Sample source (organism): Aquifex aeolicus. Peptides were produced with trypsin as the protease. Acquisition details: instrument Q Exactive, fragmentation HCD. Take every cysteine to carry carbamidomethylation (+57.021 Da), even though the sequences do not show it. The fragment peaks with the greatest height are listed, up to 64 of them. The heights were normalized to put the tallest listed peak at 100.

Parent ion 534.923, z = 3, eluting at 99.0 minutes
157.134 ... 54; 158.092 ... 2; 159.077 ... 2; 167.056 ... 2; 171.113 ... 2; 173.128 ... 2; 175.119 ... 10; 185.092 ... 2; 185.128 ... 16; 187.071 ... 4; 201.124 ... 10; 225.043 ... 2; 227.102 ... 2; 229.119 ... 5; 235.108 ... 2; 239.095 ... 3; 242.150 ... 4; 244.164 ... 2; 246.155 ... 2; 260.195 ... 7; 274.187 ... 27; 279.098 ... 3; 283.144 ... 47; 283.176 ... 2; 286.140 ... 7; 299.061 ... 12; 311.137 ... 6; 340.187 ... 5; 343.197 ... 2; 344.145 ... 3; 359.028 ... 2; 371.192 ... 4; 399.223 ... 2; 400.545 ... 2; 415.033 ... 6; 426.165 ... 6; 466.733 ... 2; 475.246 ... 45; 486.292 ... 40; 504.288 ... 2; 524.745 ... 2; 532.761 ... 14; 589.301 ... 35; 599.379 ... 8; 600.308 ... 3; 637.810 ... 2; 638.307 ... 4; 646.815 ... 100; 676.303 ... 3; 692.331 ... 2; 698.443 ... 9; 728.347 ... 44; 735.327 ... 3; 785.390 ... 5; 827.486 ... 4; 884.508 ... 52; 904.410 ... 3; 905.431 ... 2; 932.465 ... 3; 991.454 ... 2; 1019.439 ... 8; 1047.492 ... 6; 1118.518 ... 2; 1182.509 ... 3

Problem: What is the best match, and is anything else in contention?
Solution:
1. FYDIDFGGREEVR	0.99

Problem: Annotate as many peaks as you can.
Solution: 175.12 -> y1, 274.19 -> y2, 475.25 -> y8²⁺, 532.76 -> y9²⁺, 589.30 -> y10²⁺, 646.82 -> y11²⁺, 728.35 -> y12²⁺, 311.14 -> b2, 426.17 -> b3, 158.09 -> y1-NH3, 785.39 -> y7-NH3, 932.47 -> y8-NH3, 466.73 -> y8-NH3²⁺, 1047.49 -> y9-NH3, 637.81 -> y11-H2O²⁺, 638.31 -> y11-NH3²⁺, 283.14 -> a2, 201.12 -> int. DI-CO, 229.12 -> int. DI, 279.10 -> int. YD, 344.15 -> int. DID
Probably co-isolated: AIGEVIPELK, 2+, precursor 534.82. Ions: 185.13 -> b2, 242.15 -> b3, 260.20 -> y2, 371.19 -> b4, 486.29 -> y4, 599.38 -> y5, 698.44 -> y6, 827.49 -> y7, 884.51 -> y8